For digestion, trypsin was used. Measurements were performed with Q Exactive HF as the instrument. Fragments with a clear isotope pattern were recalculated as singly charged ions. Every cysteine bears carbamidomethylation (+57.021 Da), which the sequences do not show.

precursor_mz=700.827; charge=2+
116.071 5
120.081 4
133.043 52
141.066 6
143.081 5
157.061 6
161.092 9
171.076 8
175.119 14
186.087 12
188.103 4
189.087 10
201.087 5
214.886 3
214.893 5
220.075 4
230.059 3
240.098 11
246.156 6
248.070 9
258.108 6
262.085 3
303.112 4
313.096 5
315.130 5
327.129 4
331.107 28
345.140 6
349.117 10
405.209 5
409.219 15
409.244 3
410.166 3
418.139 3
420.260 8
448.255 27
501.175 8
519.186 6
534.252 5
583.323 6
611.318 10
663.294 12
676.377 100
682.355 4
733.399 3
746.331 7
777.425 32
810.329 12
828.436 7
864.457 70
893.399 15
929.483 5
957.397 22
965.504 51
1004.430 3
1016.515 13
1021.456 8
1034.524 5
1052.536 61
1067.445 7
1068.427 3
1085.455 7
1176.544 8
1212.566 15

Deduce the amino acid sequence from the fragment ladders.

Precursor m/z 700.827 at 2+ works out to 1399.639 Da neutral mass.

y ladder, read from the C-terminal end, beginning with water plus a proton (19.018):
y1 175.119: +156.101 = R
y2 246.156: +71.037 = A
y3 409.219: +163.063 = Y
y? 676.377: +267.158 = a stretch that the mass alone does not identify
y? 777.425: +101.048 = T
y? 864.457: +87.032 = S
y? 965.504: +101.047 = T
y? 1052.536: +87.032 = S
y? 1212.566: +160.030 = C(+57.02)
From: last y ion; to: whole peptide (MH+); difference: 188.08 = a gap (could be G + M, or S + T, in either order)

For the b series, read from the N-terminus and start from a proton (1.007):
b2 189.087: +188.080 = a gap (could be G + M, or S + T, in either order)
b3 349.117: +160.030 = C(+57.02)

Reading, N- to C-terminus: <gap 188.080>CSTST<gap 267.158>YAR (unresolved stretches are given as masses).

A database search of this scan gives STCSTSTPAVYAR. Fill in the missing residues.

188.080: ST, 188.080 by calculation
267.158: PAV, 267.158 by calculation
Whole peptide: calculated 1399.640 Da, measured 1399.639.

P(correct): 99%
Peak assignments: 676.377: y6 | 864.457: y8 | 1052.536: y10 | 133.043: C(cam) immonium | 965.504: y9 | 777.425: y7 | 331.107: b3-H2O | 409.219: y3 | 1212.566: y11 | 175.119: y1 | 189.087: b2 | 349.117: b3 | 161.092: a2 | 248.070: internal CS | 171.076: b2-H2O | 519.186: b5-H2O | 246.156: y2 | 1034.524: y10-H2O | 220.075: internal CS-CO | 262.085: internal TC | 230.059: internal CS-H2O | 418.139: b4-H2O